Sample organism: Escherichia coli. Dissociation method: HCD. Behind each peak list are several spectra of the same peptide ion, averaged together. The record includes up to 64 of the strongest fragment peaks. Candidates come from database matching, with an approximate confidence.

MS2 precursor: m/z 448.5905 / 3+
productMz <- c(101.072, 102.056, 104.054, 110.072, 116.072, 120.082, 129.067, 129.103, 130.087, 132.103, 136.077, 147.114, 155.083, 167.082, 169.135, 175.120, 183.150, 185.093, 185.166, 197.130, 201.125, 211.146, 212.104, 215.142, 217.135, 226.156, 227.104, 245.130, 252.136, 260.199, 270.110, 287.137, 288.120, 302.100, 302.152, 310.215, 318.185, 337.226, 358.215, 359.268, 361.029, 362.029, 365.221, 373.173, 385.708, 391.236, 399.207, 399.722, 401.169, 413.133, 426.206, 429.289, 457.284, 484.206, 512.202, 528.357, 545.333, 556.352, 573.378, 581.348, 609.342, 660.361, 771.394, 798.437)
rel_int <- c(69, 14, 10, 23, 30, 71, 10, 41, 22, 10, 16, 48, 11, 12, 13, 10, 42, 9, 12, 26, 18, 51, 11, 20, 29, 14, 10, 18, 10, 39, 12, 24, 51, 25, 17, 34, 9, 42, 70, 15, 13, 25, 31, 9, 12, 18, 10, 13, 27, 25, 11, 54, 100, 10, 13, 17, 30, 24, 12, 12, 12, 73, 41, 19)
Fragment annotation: 147.114 y1 +K, 260.199 y2 +I, 359.268 y3 +V, 545.333 y5 +GE, 660.361 y6 +N[Deamidated], 197.130 b2 +VP, 310.215 b3 +L, 457.284 b4 +F, 556.352 b5 +V, 129.103 y1-H2O, 130.087 y1-NH3, 771.394 y7-NH3, 385.708 y7-H2O 2+, 169.135 a2, 429.289 a4, 528.357 a5, 302.100 int. N[Deamidated]GE, 358.215 int. PLF, 401.169 int. N[Deamidated]GEV, 101.072 imm. Q, 102.056 imm. E, 120.082 imm. F
Rank 1: VPLFVQN[Deamidated]GEVIK (prob. 99%)
PTMs: deamidation on N7
Chemical formula: C63H102N14O18
Share of listed intensity explained: 53%
Order not fixed by the main ion series: V1-P2, G8-E9